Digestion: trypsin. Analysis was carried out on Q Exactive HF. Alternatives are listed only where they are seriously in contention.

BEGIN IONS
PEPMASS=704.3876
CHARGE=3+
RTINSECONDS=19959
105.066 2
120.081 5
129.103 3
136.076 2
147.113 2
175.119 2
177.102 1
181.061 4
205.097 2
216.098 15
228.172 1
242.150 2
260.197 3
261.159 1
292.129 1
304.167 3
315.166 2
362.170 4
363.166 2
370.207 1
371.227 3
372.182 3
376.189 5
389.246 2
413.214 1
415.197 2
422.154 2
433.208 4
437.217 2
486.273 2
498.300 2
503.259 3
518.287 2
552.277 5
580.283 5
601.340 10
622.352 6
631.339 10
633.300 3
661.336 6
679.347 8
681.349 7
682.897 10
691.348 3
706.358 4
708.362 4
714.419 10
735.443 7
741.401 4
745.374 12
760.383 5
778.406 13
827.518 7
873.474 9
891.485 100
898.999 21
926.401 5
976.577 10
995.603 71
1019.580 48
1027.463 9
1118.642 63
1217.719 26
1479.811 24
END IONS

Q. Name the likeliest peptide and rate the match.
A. SQVGFLDFVVKPLYEELK (confident)

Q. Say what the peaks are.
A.
147.113 → y1+ +K
260.197 → y2+ +L
518.287 → y4+ +EE
681.349 → y5+ +Y
891.485 → y7+ +PL
1019.580 → y8+ +K
1118.642 → y9+ +V
1217.719 → y10+ +V
682.897 → y11++ +F
1479.811 → y12+ +D
898.999 → y15++ +GFL
216.098 → b2+ +SQ
315.166 → b3+ +V
129.103 → y1-H2O+
371.227 → y3-H2O+
873.474 → y7-H2O+
177.102 → internal GF-CO
205.097 → internal GF
228.172 → internal VK
261.159 → internal FL
304.167 → internal VGF
362.170 → internal DFV
376.189 → internal FLD
422.154 → internal YEE
433.208 → internal GFLD
745.374 → internal PLYEEL
120.081 → imm F
136.076 → imm Y

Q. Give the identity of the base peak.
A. The peak at m/z 891.485 comes from y7+, that is, the last 7 residues (PLYEELK), charge 1+.

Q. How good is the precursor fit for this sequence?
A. The calculated m/z is 704.3856, so the error is +2.8 ppm.

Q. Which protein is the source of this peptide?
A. Phosphodiesterase (BN1205_079680, B9QPM2, Toxoplasma gondii), residues 1018 to 1035.